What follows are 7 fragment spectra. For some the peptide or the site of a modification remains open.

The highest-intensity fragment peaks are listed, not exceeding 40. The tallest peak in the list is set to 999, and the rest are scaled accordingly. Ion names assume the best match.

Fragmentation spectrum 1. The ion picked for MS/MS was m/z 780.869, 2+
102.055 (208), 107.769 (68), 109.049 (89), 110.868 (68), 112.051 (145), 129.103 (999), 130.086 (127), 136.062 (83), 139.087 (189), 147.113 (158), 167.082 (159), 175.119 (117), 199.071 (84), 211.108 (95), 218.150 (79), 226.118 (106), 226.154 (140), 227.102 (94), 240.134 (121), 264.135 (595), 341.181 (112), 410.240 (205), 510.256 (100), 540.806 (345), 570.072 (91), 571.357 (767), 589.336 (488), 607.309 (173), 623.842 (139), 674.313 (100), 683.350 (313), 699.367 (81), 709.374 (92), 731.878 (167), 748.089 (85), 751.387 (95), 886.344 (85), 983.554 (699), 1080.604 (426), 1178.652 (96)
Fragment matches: immonium E 102.055 | y1-H2O+ 129.103 | y1-NH3+ 130.086 | y1+ 147.113 | b2-H2O+ 199.071 | y2+ 218.150 | int PK 226.154 | int DPK 341.181 | int PPLSD 510.256 | y10++ 540.806 | y5+ 571.357 | y11++ 589.336 | int PPPLSD 607.309 | y12-H3PO4++ 623.842 | precursor-H3PO4++ 731.878 | y9+ 983.554 | y10+ 1080.604
Top hit: SES[+79.9663]PPPLSDPKQAK [likely, 80%]; or S[+79.9663]ESPPPLSDPKQAK [unlikely, 15%]
The site of the modification is ambiguous.
Organism: Homo sapiens

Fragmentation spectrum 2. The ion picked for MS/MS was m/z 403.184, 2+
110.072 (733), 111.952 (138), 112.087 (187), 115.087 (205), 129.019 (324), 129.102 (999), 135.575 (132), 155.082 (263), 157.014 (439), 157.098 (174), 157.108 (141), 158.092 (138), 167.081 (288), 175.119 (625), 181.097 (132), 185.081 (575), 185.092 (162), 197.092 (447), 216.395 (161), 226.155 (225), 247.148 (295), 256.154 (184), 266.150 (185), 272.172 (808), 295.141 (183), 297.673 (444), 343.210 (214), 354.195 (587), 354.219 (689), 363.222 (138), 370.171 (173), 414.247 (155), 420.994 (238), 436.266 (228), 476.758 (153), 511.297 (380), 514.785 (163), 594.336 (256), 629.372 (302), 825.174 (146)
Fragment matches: immonium R-NH3 112.087 | y1-H2O+ 157.108 | y1-NH3+ 158.092 | y1+ 175.119 | b2-H3PO4+ 181.097 | y2+ 272.172 | y3+ 343.210 | precursor-H3PO4++ 354.195
Top hit: PT[+79.9663]PSAPR [probable, 95%]; or PTPS[+79.9663]APR [unlikely, 5%]
The site of the modification is ambiguous.
Calculated monoisotopic mass: 804.3531 Da | Organism: Homo sapiens

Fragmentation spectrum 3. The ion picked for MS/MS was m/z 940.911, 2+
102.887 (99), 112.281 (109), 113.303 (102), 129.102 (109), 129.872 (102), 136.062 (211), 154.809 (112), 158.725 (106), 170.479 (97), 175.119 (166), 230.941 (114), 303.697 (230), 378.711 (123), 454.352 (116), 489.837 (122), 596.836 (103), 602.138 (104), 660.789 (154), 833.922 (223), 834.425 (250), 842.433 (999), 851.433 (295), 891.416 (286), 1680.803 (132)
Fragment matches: no assignments
Top hit: unknown

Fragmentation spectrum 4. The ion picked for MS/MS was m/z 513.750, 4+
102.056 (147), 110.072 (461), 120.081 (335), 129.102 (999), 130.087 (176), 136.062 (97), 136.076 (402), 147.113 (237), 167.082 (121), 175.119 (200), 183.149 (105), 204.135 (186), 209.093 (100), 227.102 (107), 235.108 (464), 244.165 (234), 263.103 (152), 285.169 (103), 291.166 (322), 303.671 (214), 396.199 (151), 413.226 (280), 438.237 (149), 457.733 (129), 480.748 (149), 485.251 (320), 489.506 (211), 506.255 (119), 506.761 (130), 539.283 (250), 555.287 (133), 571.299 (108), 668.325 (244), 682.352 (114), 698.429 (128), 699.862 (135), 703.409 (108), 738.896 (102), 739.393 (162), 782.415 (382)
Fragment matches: immonium E 102.056 | immonium F 120.081 | y1-H2O+ 129.102 | y1-NH3+ 130.087 | y1+ 147.113 | y2+ 204.135 | b2-NH3+ 227.102 | y3+ 291.166 | y4+ 438.237 | int KETF 506.255 | y5+ 539.283 | y6+ 668.325 | y12-H3PO4++ 682.352 | y13-H3PO4++ 738.896 | y13-H3PO4++ M+1 739.393 | y14-H3PO4++ 782.415
Top hit: KDFSLVRENS[+79.9663]KETFSGK [probable, 95%]
Calculated monoisotopic mass: 2050.9725 Da | Organism: Homo sapiens

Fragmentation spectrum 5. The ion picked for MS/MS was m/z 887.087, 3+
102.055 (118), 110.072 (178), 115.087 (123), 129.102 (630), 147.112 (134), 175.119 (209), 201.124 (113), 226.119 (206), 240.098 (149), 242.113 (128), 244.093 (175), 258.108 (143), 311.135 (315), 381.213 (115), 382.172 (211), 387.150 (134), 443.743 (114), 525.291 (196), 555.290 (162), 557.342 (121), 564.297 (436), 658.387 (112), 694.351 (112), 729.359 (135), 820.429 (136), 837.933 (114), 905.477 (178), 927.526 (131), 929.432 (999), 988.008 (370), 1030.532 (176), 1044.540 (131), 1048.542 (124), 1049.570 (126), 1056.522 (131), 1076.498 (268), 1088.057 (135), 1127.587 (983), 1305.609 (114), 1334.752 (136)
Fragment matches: no assignments
Top hit: no reliable match

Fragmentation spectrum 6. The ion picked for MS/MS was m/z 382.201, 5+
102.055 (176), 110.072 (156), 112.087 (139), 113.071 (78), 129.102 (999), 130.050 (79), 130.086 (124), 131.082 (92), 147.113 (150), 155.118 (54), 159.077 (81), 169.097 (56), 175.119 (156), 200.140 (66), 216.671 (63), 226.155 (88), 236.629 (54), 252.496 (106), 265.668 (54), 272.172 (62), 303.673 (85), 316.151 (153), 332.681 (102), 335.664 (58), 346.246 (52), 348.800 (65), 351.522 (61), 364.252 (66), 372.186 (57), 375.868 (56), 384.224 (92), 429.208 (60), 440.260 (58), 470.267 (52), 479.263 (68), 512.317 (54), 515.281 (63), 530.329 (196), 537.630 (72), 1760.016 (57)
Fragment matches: no assignments
Top hit: unassigned

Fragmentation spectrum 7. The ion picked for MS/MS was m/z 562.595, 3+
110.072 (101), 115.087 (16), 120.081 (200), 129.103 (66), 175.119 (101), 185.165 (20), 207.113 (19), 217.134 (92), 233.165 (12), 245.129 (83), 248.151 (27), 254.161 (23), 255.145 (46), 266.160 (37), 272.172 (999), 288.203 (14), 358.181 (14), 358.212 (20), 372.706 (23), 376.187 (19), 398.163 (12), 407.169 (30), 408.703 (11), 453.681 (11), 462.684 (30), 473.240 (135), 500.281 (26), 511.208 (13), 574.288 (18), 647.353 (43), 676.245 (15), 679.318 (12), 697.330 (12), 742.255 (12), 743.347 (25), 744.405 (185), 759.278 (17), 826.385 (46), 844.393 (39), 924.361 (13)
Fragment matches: immonium H 110.072 | immonium F 120.081 | y1+ 175.119 | int PF-CO 217.134 | int PF 245.129 | b2-H2O+ 248.151 | y2-H2O+ 254.161 | y2-NH3+ 255.145 | b2+ 266.160 | y2+ 272.172 | int PFI 358.212 | y6++ 372.706 | int FID 376.187 | b8-H2O++ 462.684 | int PFID 473.240 | y4+ 500.281 | b9-H2O++ 511.208 | y5+ 647.353 | b6-H2O+ 676.245 | b7-H3PO4+ 743.347 | y6+ 744.405 | b8-H3PO4+ 844.393 | b8-H2O+ 924.361
Top hit: HKS[+79.9663]SSSFTPFIDPR [unlikely, 25%]; or HKSS[+79.9663]SSFTPFIDPR [unlikely, 25%]; or HKSSSS[+79.9663]FTPFIDPR [unlikely, 20%]; or HKSSS[+79.9663]SFTPFIDPR [unlikely, 15%]; or none of these [unlikely, 15%]
The site of the modification is ambiguous.
Organism: Homo sapiens

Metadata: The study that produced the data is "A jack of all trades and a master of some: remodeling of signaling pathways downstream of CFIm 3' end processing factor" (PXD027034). Species of origin: Homo sapiens. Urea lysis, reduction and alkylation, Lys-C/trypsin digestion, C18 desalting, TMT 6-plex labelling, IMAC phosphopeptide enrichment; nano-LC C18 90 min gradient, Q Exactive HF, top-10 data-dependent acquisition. Source instrument: Q Exactive HF.